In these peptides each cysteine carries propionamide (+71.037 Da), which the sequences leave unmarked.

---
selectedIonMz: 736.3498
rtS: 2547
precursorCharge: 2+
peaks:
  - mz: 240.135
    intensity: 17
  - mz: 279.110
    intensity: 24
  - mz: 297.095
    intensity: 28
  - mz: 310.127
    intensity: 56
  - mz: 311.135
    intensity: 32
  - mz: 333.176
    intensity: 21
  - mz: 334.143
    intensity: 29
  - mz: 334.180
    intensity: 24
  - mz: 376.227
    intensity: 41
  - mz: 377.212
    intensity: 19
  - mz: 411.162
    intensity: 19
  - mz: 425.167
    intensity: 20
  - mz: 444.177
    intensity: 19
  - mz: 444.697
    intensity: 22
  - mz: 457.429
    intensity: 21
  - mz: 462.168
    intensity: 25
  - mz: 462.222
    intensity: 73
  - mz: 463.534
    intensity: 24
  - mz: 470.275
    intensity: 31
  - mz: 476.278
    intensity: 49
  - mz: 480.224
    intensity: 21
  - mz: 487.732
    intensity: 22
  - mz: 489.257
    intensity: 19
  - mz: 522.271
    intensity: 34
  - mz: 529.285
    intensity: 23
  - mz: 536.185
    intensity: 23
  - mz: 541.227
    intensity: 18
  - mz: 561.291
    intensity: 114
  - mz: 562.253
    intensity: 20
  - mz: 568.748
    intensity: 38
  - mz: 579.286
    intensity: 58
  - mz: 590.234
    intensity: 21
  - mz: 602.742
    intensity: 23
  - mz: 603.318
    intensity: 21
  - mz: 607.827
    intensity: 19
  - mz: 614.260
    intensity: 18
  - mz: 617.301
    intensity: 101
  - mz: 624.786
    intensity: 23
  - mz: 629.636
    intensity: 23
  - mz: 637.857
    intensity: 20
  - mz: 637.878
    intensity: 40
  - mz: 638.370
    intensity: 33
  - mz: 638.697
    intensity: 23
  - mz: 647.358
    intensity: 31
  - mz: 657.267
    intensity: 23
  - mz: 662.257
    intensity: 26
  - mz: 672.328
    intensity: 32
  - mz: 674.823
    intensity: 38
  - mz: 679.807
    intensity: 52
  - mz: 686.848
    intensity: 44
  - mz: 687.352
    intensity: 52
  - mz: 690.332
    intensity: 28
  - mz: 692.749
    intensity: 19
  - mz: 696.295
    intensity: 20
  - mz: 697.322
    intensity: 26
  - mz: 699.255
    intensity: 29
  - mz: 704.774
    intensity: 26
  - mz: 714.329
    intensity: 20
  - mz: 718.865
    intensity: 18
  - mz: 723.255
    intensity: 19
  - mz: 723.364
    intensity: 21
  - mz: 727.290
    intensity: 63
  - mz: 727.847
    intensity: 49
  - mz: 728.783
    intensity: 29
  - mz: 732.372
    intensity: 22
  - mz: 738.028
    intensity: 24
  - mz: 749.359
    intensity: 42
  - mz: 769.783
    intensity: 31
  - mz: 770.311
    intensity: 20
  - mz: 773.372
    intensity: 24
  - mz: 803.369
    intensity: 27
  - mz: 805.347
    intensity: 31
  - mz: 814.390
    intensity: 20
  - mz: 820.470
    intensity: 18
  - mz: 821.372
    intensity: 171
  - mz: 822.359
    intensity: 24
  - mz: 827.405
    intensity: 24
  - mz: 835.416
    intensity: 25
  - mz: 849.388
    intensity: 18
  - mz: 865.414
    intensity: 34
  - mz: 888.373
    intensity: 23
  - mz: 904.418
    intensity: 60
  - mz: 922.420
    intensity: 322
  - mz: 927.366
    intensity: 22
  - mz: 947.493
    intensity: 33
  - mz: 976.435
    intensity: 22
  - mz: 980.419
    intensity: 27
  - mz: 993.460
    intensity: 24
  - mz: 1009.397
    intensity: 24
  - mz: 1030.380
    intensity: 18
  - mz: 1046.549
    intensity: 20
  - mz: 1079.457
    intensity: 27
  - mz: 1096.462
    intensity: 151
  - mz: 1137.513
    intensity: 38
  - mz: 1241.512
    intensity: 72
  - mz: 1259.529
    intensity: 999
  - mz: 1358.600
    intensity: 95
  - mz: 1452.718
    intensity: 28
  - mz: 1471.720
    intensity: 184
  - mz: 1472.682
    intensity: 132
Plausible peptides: {"IVYCTMEVEGEK": "99%"}
Molecular formula: C63H102N14O22S2 | Mass error: +7.9 ppm | Intensity explained: 47%
Peaks accounted for:
- 333.176: y3
- 376.227: b3
- 462.222: y4
- 536.185: CTME internal
- 561.291: y5
- 672.328: y6-H2O
- 679.807: y11²⁺
- 690.332: y6
- 803.369: y7-H2O
- 821.372: y7
- 904.418: y8-H2O
- 922.420: y8
- 1079.457: y9-NH3
- 1096.462: y9
- 1241.512: y10-H2O
- 1259.529: y10
- 1358.600: y11

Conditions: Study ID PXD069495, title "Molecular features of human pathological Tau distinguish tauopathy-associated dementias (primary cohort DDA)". Sample from Homo sapiens. Pathological Tau was isolated from post-mortem brains of people with different tauopathies (Alzheimer disease, familial AD, chronic traumatic encephalopathy, corticobasal degeneration, Pick's disease, progressive supranuclear palsy, dementia with Lewy bodies) and healthy controls to map disease-specific post-translational modifications. This subset holds data-dependent acquisition runs of sarkosyl-insoluble Tau fractions from Alzheimer disease and chronic traumatic encephalopathy cases. Sample details: material: cerebral cortex; clinical group: chronic traumatic encephalopathy; extract: sarkosyl-insoluble fraction. Enzyme: trypsin. Spectrometer: timsTOF Pro.